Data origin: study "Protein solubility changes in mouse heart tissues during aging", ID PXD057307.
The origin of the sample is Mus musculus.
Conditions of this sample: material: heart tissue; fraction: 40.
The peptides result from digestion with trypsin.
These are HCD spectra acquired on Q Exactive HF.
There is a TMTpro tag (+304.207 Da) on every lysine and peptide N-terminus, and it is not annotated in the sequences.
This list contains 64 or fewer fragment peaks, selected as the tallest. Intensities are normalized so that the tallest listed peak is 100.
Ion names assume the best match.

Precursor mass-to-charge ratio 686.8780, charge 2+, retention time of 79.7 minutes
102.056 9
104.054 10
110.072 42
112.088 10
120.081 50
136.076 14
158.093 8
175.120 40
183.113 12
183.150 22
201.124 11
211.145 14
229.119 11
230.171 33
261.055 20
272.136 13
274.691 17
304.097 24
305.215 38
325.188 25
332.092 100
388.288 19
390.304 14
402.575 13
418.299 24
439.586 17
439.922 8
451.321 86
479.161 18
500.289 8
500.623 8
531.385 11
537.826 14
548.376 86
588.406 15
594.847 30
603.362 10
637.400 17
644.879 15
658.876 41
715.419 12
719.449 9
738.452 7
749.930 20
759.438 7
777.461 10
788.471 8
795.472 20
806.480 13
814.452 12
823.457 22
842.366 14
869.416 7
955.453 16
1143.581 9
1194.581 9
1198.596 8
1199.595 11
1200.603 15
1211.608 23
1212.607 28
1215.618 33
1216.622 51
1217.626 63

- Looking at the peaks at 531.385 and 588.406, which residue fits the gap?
  The gap comes to 57.021. The residue that fits is glycine (G), residue mass 57.021.

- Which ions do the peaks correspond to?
  175.120 y(1)+ +R; 842.366 y(7)+; 955.453 y(8)+ +L; 418.299 b(1)+ +L; 531.385 b(2)+ +L; 588.406 b(3)+ +G; 719.449 b(4)+ +M; 806.480 b(5)+ +S; 158.093 y(1)-NH3+; 272.136 y(2)-NH3+; 788.471 b(5)-H2O+; 390.304 a(1)+; 104.054 M immonium; 112.088 R-NH3 immonium; 120.081 F immonium; 305.215 intact tag

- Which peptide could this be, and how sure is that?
  LLGMSFMNR
Probability correct: 0.99